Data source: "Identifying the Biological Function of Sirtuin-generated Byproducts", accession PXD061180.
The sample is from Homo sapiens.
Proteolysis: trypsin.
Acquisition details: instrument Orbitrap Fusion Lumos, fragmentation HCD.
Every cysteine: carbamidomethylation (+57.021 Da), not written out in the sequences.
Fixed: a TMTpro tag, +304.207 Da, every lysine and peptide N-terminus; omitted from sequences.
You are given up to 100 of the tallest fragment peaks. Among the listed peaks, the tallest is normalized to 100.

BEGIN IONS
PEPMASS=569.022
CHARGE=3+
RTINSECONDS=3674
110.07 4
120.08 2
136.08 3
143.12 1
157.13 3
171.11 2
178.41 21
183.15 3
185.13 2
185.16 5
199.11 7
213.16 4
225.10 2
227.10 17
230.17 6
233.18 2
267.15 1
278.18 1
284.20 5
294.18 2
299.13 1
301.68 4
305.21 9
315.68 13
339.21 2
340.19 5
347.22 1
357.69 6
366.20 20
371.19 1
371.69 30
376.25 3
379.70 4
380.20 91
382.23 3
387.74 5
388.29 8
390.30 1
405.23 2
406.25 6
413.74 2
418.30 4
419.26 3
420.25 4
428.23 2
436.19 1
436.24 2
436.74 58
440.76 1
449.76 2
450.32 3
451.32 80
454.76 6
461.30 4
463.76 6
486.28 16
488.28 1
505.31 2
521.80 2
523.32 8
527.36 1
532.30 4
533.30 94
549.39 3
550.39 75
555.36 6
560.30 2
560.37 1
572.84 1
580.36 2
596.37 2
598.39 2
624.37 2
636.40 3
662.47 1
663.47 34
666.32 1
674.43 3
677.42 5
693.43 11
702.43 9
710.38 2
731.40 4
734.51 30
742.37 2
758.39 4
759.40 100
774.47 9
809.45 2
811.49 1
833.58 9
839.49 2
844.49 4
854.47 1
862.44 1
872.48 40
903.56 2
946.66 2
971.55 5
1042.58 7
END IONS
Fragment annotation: 143.12 internal VA-CO | 157.13 internal AL-CO | 171.11 internal VA | 185.13 internal AL | 185.16 internal LV-CO | 199.11 internal PE-CO | 213.16 internal LV | 227.10 internal PE | 284.20 internal LVA | 305.21 intact tag | 340.19 internal PEL | 419.26 b2+ | 451.32 y1+ | 505.31 a3+ | 533.30 b3+ | 550.39 y2+ | 663.47 y3+ | 731.40 a5+ | 734.51 y4+ | 742.37 b5-NH3+ | 759.40 b5+ | 833.58 y5+ | 844.49 a6+ | 854.47 b6-H2O+ | 872.48 b6+ | 946.66 y6+ | 971.55 b7+ | 1042.58 b8+
Best match: GGNPELVALVK, 99%
PTMs: only the fixed ones
Calculated mass: 1704.0431 Da
Backbone bonds with an ion: 8 of 10
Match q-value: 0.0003
Source protein: Geranylgeranyl pyrophosphate synthase (GGPS1, O95749)
Residues: 279-289
Organism: Homo sapiens
Neutral mass: 1704.044 Da
Order taken from the database: G1-G2, P4-E5